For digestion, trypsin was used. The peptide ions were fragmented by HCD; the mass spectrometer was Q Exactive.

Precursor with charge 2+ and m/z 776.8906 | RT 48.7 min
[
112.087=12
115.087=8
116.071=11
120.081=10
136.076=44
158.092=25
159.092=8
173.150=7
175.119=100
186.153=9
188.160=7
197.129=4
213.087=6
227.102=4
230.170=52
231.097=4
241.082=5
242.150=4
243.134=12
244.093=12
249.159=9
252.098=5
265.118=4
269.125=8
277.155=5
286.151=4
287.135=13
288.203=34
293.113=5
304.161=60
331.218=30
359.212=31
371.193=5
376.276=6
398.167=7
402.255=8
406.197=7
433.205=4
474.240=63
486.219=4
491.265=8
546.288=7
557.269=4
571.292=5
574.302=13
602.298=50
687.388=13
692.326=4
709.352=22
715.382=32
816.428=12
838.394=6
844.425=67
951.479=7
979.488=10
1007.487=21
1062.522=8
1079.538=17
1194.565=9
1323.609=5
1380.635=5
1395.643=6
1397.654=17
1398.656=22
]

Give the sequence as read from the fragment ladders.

The 2+ precursor ion, m/z 776.8906, has neutral mass 1551.767 Da.

y ions in order from the C-terminus, measured from water plus a proton (19.018):
y1 175.119: +156.101 = R
y2 304.161: +129.042 = E
y3 433.205: +129.044 = E
y4 546.288: +113.083 = L/I
y5 709.352: +163.064 = Y
y6 838.394: +129.042 = E
y7 951.479: +113.085 = L/I
y8 1079.538: +128.059 = Q
y9 1194.565: +115.027 = D
From the last y ion to the whole peptide (MH+): 358.21 = E with the terminal +229.16

b ladder, read from the N-terminal end, beginning with a proton (1.007):
b1 359.212: +358.205 = E with the terminal +229.16
b2 474.240: +115.028 = D
b3 602.298: +128.058 = Q
b4 715.382: +113.084 = L/I
b5 844.425: +129.043 = E
b6 1007.487: +163.062 = Y

The match is the peptide [+229.1629]-EDQLEYLEER. Its calculated mass is 1551.762 Da. Note that the steps do not separate L from I.

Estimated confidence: 99%
Fragment matches: y1 = 175.119, y2 = 304.161, y3 = 433.205, y4 = 546.288, y5 = 709.352, y6 = 838.394, y7 = 951.479, y8 = 1079.538, y9 = 1194.565, b1 = 359.212, b2 = 474.240, b3 = 602.298, b4 = 715.382, b5 = 844.425, b6 = 1007.487, y1-NH3 = 158.092, y2-H2O = 286.151, y2-NH3 = 287.135, y5-NH3 = 692.326, a1 = 331.218, a3 = 574.302, a4 = 687.388, a5 = 816.428, a6 = 979.488, int QL = 242.150, int LE = 243.134, int DQ = 244.093, int YL-CO = 249.159, int EY-CO = 265.118, int YL = 277.155, int EY = 293.113, int QLE = 371.193, int LEY = 406.197, int DQLE = 486.219, Imm-R-NH3 = 112.087, Imm-Y = 136.076, tag ion = 230.170